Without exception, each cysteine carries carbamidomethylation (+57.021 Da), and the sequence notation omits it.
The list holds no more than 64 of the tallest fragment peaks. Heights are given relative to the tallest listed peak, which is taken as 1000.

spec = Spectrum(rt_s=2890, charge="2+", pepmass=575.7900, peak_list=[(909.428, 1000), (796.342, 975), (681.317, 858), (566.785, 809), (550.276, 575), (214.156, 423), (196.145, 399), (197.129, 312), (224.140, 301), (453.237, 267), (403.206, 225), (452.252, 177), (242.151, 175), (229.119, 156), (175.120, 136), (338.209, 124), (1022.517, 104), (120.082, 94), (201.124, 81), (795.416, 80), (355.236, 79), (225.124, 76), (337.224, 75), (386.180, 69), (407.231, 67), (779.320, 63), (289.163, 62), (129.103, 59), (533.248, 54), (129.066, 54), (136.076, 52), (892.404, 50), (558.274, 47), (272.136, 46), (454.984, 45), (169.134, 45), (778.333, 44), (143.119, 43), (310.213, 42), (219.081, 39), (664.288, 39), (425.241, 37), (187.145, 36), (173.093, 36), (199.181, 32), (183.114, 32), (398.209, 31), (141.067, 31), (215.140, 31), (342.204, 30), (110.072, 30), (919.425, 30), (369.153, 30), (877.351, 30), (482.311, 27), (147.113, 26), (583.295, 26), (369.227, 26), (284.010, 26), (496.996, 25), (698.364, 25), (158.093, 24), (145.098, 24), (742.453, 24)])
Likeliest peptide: QLLDMFNNR, 0.99
Modified residues: none
Chemical formula: C49H79N15O15S
Theoretical neutral mass: 1149.5601 Da
Precursor error: +4.7 ppm
Share of listed intensity explained: 79%
Cleavages seen: 8 of 8
Organism: Homo sapiens
Precursor neutral mass: 1149.565 Da
Residues whose order the peaks leave open: none
Peaks accounted for: imm F at 120.08, y1-NH3 at 158.09, y1 at 175.12, int. LD-CO at 201.12, a2 at 214.16, b2-H2O at 224.14, b2-NH3 at 225.12, int. LD at 229.12, b2 at 242.15, y2-NH3 at 272.14, y2 at 289.16, b3-H2O at 337.22, b3-NH3 at 338.21, int. LLD at 342.20, b3 at 355.24, y3-NH3 at 386.18, y3 at 403.21, b4-H2O at 452.25, b4-NH3 at 453.24, y4-NH3 at 533.25, y4 at 550.28, prec-H2O++ at 566.79, b5-H2O at 583.30, y5-NH3 at 664.29, y5 at 681.32, y6-H2O at 778.33, y6-NH3 at 779.32, y6 at 796.34, y7-NH3 at 892.40, y7 at 909.43, y8 at 1022.52

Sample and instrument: Source species: Homo sapiens. Tandem mass spectra were obtained by HCD.